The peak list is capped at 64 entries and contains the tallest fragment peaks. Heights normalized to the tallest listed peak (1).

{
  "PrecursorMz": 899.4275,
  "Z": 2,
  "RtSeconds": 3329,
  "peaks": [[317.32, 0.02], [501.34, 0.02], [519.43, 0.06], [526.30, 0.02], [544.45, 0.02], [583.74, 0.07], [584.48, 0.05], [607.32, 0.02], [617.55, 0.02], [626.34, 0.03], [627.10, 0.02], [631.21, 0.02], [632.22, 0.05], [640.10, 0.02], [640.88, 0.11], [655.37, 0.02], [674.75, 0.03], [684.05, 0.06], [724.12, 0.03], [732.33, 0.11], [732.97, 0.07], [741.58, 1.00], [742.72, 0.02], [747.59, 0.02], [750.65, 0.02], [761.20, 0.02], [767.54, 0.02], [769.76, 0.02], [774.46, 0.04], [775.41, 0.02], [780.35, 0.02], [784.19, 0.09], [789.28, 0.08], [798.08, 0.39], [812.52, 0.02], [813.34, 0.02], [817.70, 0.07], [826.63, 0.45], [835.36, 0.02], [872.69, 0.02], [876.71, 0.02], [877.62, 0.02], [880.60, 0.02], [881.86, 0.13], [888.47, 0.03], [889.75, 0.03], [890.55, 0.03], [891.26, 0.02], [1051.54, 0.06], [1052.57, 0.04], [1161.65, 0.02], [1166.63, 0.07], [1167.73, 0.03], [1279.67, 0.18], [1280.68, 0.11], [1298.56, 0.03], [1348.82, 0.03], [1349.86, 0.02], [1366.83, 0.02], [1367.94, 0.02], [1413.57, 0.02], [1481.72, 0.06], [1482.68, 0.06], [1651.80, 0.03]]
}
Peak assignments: 317.32: y3 +LGQ, 519.43: y5 +SD, 747.59: y7 +DI, 1298.56: y11, 813.34: y14^2 +VID, 774.46: b7, 888.47: b8 +N, 1051.54: b9 +Y, 526.30: b9^2, 1166.63: b10 +D, 1279.67: b11 +I, 1481.72: b13 +SD, 741.58: b13^2, 798.08: b14^2 +L, 1651.80: b15 +G, 826.63: b15^2, 1348.82: b12-18, 732.33: b13-18^2, 890.55: precursor-18^2, 775.41: b7 iso1, 1052.57: b9 iso1, 1167.73: b10 iso1, 1280.68: b11 iso1, 1349.86: b12-18 iso1, 1482.68: b13 iso1
Possible peptides:
- TAVIDHHNYDISDLGQ (very strong, 99%)
Modifications: none | Explained intensity: 68% | Bond coverage: 10 of 15 | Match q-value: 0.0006 | From protein: Dolichyl-diphosphooligosaccharide--protein glycosyltransferase 48 kDa subunit (DDOST, P39656) | Position in protein: 154-169 | Precursor neutral mass: 1796.840 Da | Residues whose order the peaks leave open: T1-A2, V3-D5, S12-D13

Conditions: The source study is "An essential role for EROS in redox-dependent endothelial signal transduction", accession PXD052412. The specimen is from Homo sapiens. Experimental condition: strain: HUVEC; material: cells. Digested with trypsin. Tandem mass spectra were obtained on LTQ Orbitrap Elite by means of CID fragmentation. The fragment scans are low resolution (about ±0.5 m/z).